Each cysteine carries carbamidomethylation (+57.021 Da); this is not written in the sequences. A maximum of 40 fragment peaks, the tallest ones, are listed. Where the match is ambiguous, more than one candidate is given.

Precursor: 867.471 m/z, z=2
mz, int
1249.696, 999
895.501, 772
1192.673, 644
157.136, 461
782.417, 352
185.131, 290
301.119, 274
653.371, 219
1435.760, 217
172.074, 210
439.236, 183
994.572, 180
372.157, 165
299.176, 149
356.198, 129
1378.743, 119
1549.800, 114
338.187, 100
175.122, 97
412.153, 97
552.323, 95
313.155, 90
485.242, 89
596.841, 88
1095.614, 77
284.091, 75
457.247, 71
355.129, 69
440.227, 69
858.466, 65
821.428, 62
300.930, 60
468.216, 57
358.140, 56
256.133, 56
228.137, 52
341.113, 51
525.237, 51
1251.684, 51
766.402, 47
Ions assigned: a_2 at 157.136, int(NG) at 172.074, y_1 at 175.122, b_2 at 185.131, int(IN) at 228.137, int(GPT) at 256.133, b_3 at 299.176, int(NGE) at 301.119, y_2 at 338.187, b_4 at 356.198, int(NGEG) at 358.140, y_3 at 439.236, a_5 at 457.247, b_5-NH3 at 468.216, b_5 at 485.242, b_6-NH3 at 525.237, y_4 at 552.323, y_10^2 at 596.841, y_5 at 653.371, y_14-H2O^2 at 766.402, y_6 at 782.417, b_9-H2O at 821.428, parent-H2O^2 at 858.466, y_7 at 895.501, y_8 at 994.572, y_9 at 1095.614, y_10 at 1192.673, y_11 at 1249.696, y_12 at 1378.743, y_13 at 1435.760, y_14 at 1549.800
Leading candidate: AINGEGPTVIETLTYR (confidence 0.99)
Theoretical neutral mass: 1732.8996 Da; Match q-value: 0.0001; Neutral mass: 1732.927 Da

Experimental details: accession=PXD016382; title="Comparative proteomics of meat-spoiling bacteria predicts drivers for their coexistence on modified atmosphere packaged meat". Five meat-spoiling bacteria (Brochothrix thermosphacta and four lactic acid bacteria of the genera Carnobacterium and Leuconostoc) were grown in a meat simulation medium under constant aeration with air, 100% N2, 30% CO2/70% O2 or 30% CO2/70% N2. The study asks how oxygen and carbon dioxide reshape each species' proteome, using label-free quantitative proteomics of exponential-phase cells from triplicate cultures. Experimental condition: material: bacterial cells; medium: meat simulation medium; time: exponential growth phase. The digestion used trypsin. The instrument in this experiment was Q Exactive HF-X; ions were fragmented by HCD.